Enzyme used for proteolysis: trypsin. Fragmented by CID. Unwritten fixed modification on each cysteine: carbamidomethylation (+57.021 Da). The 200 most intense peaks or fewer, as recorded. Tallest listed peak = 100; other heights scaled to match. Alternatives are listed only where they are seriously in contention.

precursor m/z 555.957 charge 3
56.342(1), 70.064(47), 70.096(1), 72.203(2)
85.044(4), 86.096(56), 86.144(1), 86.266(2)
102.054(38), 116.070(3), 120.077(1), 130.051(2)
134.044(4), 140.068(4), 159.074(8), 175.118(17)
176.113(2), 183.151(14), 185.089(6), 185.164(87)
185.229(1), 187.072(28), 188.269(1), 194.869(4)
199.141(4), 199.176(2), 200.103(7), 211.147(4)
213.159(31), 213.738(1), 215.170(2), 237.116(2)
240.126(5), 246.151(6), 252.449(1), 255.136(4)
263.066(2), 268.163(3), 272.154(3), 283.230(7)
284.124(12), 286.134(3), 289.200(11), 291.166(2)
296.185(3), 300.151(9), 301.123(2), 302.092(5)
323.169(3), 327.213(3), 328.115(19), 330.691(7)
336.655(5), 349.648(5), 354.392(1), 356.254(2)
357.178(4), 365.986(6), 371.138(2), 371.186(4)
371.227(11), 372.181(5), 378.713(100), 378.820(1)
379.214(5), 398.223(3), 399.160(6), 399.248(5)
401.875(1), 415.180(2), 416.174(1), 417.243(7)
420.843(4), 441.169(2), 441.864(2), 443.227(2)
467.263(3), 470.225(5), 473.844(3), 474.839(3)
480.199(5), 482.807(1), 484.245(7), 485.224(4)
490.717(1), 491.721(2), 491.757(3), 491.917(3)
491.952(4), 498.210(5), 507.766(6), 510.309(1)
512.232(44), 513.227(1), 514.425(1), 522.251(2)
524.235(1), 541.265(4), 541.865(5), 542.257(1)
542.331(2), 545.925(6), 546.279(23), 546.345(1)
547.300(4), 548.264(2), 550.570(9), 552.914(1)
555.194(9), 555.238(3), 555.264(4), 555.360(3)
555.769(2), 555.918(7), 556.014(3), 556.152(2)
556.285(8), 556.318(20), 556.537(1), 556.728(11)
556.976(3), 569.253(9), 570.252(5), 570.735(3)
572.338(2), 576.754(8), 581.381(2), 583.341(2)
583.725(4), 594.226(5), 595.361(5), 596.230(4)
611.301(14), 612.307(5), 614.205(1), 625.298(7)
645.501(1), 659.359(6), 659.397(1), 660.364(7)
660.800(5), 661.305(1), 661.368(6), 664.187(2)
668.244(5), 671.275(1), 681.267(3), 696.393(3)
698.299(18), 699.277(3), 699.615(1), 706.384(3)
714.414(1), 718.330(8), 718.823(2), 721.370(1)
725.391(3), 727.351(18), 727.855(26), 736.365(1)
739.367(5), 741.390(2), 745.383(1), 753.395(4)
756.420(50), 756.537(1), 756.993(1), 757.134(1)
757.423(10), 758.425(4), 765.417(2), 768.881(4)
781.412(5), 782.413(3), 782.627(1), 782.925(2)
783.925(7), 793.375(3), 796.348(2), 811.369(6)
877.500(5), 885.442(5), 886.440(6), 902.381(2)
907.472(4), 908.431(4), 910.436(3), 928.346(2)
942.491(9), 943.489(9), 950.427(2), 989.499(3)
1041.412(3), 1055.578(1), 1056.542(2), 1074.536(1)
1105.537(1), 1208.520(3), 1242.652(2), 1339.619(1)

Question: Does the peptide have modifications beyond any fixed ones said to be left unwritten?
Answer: None.

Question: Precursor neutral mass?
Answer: 1664.849 Da, where the mass equals 3 times (m/z − 1.00728).

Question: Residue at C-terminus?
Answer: R, that is, arginine.

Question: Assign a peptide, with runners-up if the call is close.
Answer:
#1 IVPDDALGEPLEEIR 99%

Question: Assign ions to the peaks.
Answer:
mz,ion
378.713,y6^2
185.164,a2
86.096,imm. L/I
756.420,y6
70.064,imm. P
512.232,PDDAL internal
102.054,imm. E
213.159,b2
187.072,DA internal
727.855,y13^2 M+1
546.279,y4
727.351,y13^2
175.118,y1
611.301,b6
284.124,GEP internal
943.489,y8 M+1
942.491,y8
569.253,PDDALG internal
300.151,DAL internal
159.074,DA-CO internal
417.243,y3
659.359,y5
612.307,b6 M+1
379.214,y6^2 M+1
781.412,b8
570.252,PDDALG internal M+1
910.436,b9
782.413,b8 M+1
989.499,b10-H2O
706.384,b7-H2O
443.227,y7^2
522.251,b5-H2O
415.180,DDAL internal
1055.578,y9
1339.619,y12-NH3

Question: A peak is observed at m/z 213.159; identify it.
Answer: The peak at m/z 213.159 is b2: the first 2 residues (IV), charge 1+.

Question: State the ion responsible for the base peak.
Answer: The peak at m/z 378.713 belongs to y6^2, i.e. the last 6 residues (PLEEIR), charge 2+.

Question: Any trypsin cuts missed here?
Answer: Zero.